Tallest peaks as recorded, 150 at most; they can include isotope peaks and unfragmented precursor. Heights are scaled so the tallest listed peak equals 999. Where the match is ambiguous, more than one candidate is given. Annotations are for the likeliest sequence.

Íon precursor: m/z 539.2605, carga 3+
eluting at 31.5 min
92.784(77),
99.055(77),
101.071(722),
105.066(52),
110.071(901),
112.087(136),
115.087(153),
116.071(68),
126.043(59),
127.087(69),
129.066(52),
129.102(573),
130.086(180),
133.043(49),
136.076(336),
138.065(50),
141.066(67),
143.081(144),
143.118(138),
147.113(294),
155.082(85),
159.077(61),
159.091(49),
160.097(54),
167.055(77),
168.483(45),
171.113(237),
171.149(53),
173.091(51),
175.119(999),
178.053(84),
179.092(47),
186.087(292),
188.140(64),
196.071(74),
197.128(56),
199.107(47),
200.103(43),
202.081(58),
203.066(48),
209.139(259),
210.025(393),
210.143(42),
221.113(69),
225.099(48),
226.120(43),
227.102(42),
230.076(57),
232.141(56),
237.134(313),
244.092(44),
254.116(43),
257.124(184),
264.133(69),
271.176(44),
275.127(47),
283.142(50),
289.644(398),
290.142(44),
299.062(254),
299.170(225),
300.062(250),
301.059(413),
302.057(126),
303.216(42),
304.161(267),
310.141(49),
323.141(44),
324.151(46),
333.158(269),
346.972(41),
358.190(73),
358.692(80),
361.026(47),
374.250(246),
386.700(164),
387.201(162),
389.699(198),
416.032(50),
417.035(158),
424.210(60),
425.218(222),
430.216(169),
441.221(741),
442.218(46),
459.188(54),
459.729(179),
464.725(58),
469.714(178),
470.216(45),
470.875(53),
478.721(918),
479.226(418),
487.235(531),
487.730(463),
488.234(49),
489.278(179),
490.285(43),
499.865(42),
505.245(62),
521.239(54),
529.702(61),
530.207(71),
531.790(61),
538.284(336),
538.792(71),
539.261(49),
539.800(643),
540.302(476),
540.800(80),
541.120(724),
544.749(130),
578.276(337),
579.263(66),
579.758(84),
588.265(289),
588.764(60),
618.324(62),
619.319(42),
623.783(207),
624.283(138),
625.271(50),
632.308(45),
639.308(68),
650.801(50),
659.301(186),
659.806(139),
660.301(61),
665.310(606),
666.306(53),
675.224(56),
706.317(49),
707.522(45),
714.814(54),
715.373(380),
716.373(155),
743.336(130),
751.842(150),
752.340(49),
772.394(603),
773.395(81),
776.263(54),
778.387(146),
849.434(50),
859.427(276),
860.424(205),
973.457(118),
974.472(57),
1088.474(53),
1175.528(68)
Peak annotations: [(175.119, "y1"), (303.216, "y2"), (374.250, "y3"), (489.278, "y4"), (618.324, "y5"), (715.373, "y6"), (358.190, "y6^2+"), (772.394, "y7"), (386.700, "y7^2+"), (859.427, "y8"), (430.216, "y8^2+"), (973.457, "y9"), (487.235, "y9^2+"), (544.749, "y10^2+"), (1175.528, "y11"), (588.265, "y11^2+"), (623.783, "y12^2+"), (659.301, "y13^2+"), (751.842, "y15^2+"), (171.113, "b2"), (299.170, "b3"), (478.721, "y9-17^2+"), (579.263, "y11-18^2+"), (579.758, "y11-17^2+"), (714.814, "y14-17^2+"), (743.336, "y15-17^2+"), (143.118, "a2"), (271.176, "a3"), (539.261, "precursor^3+"), (257.124, "int. GQA"), (101.071, "Q immonium"), (112.087, "R-17 immonium"), (387.201, "y7^2+ isotope"), (479.226, "y9-17^2+ isotope"), (490.285, "y4 isotope"), (588.764, "y11^2+ isotope"), (624.283, "y12^2+ isotope"), (659.806, "y13^2+ isotope"), (716.373, "y6 isotope"), (752.340, "y15^2+ isotope"), (773.395, "y7 isotope"), (860.424, "y8 isotope")]
Rank 1: LGQAASDNSGPEDAKR, very high, 99%
PTMs: none; Elemental formula: C64H106N22O27; Monoisotopic mass: 1614.7598 Da; Precursor error: -0.1 ppm; Share of listed intensity explained: 38%; Backbone bonds with an ion: 15 of 15; Precursor neutral mass: 1614.760 Da

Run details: Sample species: Homo sapiens. Method used for fragmentation: HCD.